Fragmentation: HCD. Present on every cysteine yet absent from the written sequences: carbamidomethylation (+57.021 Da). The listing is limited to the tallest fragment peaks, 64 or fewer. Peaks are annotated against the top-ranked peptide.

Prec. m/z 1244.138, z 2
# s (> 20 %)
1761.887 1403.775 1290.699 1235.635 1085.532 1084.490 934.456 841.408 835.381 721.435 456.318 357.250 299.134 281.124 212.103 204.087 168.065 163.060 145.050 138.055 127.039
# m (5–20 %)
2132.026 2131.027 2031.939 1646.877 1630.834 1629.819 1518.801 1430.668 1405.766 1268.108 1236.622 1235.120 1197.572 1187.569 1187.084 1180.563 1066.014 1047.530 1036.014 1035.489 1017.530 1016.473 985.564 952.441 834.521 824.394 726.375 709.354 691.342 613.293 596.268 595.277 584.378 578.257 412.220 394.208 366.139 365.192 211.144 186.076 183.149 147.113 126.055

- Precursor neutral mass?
  A neutral mass of 2486.261 Da follows from (m/z − 1.00728) × 2.

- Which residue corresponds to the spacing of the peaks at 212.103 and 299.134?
  Gap 87.031: serine (S), residue mass 87.032.

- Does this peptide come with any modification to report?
  Negative.

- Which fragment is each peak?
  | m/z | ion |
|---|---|
| 147.113 | y1 |
| 183.149 | int LP-CO |
| 211.144 | int LP |
| 212.103 | b2 |
| 281.124 | b3-H2O |
| 299.134 | b3 |
| 357.250 | y3 |
| 365.192 | int HQV |
| 394.208 | b4-H2O |
| 412.220 | b4 |
| 456.318 | y4 |
| 584.378 | y5 |
| 595.277 | b6-H2O |
| 596.268 | b6-NH3 |
| 613.293 | b6 |
| 709.354 | b7-NH3 |
| 721.435 | y6 |
| 726.375 | b7 |
| 834.521 | y7 |
| 841.408 | b8 |
| 952.441 | b17^2+ |
| 1016.473 | b18^2+ |
| 1066.014 | b19^2+ |
| 1084.490 | b10 |
| 1180.563 | b11-NH3 |
| 1187.084 | y21-NH3^2+ |
| 1197.572 | b11 |
| 1235.120 | prec-H2O^2+ |
| 1235.635 | prec-NH3^2+ |
| 1290.699 | y11 |
| 1403.775 | y12 |
| 1518.801 | y13 |
| 1629.819 | y14-NH3 |
| 1630.834 | y14-NH3 isotope |
| 1646.877 | y14 |
| 1761.887 | y15 |
| 2031.939 | b18 |
| 2131.027 | b19 |
| 2132.026 | b19 isotope |

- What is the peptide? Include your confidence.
  PNSLSNLDQDLPNNMIHQVPIK
Match probability: 99%

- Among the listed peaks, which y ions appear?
  y1, y3, y4, y5, y6, y7, y11, y12, y13, y14 and y15.

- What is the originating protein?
  UDP-glucose:glycoprotein glucosyltransferase 1 (UGGT1, Q9NYU2), residues 1445 to 1466.